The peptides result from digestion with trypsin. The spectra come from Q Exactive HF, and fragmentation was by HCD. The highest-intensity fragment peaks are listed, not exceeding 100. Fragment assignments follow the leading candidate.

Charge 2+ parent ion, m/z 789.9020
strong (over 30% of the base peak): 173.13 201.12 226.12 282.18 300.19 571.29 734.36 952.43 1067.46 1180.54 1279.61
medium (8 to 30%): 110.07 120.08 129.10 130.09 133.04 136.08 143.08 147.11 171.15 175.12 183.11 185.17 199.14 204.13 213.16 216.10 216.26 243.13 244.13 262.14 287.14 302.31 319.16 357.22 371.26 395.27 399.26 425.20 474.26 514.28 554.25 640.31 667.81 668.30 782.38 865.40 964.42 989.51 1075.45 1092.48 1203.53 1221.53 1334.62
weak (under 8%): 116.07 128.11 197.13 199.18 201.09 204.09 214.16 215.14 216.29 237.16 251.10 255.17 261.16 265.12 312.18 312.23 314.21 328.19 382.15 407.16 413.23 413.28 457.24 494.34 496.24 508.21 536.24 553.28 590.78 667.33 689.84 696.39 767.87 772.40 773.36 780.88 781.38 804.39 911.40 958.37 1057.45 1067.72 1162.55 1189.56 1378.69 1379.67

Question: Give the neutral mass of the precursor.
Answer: Using (m/z − 1.00728) × 2, the mass is 1577.789 Da.

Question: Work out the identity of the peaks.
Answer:
| m/z | ion |
|---|---|
| 175.12 | y1 |
| 312.18 | y2 |
| 413.23 | y3 |
| 571.29 | y5 |
| 734.36 | y6 |
| 865.40 | y7 |
| 952.43 | y8 |
| 1067.46 | y9 |
| 1180.54 | y10 |
| 590.78 | y10²⁺ |
| 1279.61 | y11 |
| 640.31 | y11²⁺ |
| 689.84 | y12²⁺ |
| 201.12 | b2 |
| 300.19 | b3 |
| 399.26 | b4 |
| 553.28 | y5-H2O |
| 183.11 | b2-H2O |
| 282.18 | b3-H2O |
| 494.34 | b5-H2O |
| 696.39 | b7-H2O |
| 173.13 | a2 |
| 371.26 | a4 |
| 781.38 | parent-NH3²⁺ |
| 171.15 | int(VV-CO) |
| 185.17 | int(VL-CO) |
| 199.14 | int(VV) |
| 213.16 | int(VL) |
| 312.23 | int(VVL) |
| 328.19 | int(VLD) |
| 110.07 | imm(H) |
| 136.08 | imm(Y) |

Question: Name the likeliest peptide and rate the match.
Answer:
  VTVVLDSMYGTTHR - firm, 99%

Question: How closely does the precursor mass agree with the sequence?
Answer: The expected m/z is 789.9009, making the error +1.4 ppm.

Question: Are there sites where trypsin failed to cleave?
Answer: The peptide contains none.